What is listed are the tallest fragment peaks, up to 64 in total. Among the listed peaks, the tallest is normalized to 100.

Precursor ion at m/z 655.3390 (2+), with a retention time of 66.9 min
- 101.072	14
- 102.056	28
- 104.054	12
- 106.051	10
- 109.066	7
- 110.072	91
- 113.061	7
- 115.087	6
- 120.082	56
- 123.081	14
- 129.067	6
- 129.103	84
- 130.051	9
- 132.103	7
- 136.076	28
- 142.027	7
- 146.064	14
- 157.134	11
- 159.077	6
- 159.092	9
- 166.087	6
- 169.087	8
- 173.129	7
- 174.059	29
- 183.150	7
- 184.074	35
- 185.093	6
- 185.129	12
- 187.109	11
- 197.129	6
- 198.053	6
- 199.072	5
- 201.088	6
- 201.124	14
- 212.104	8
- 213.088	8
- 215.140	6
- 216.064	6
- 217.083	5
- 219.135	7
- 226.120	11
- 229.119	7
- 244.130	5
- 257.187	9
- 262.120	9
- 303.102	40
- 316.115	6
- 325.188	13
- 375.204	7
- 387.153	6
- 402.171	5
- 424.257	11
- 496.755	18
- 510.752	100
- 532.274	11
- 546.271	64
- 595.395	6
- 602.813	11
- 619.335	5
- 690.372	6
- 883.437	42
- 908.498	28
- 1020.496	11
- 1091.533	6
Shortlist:
  [Acetyl]-MEVPRLDHALS [0.99]
Elemental formula: C56H92N16O18S
Mass error: +10.5 ppm
Cleavages seen: 7 of 10
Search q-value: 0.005
From protein: Phytanoyl-CoA hydroxylase-interacting protein-like (Phyhipl, Q8BGT8)
Protein positions: 1-11
Species: Mus musculus
Observed mass: 1308.663 Da
Stretches of unproven order: P4-D7
Labelled peaks:
* 510.752 = b_8²⁺
* 110.072 = imm(H)
* 546.271 = b_9²⁺
* 883.437 = b_7
* 303.102 = b_2
* 174.059 = b_1
* 102.056 = imm(E)
* 908.498 = y_8
* 201.124 = y_2-H2O
* 146.064 = a_1
* 104.054 = imm(M)
* 185.129 = internal AL
* 602.813 = b_10²⁺
* 1020.496 = b_8
* 157.134 = internal AL-CO
* 106.051 = y_1
* 229.119 = internal EV
* 219.135 = y_2
* 1091.533 = b_9
* 197.129 = internal VP
* 690.372 = internal PRLDHA
* 402.171 = b_3
* 619.335 = internal PRLDH

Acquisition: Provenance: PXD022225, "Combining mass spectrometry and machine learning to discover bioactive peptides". Derived from Mus musculus. Sample conditions: material: brain; strain: C57BL/KS; genotype: Lepr db/+; health: lean control; time: age 15 weeks. Which protease was used? None; the peptides were measured undigested. The spectra were recorded with HCD fragmentation.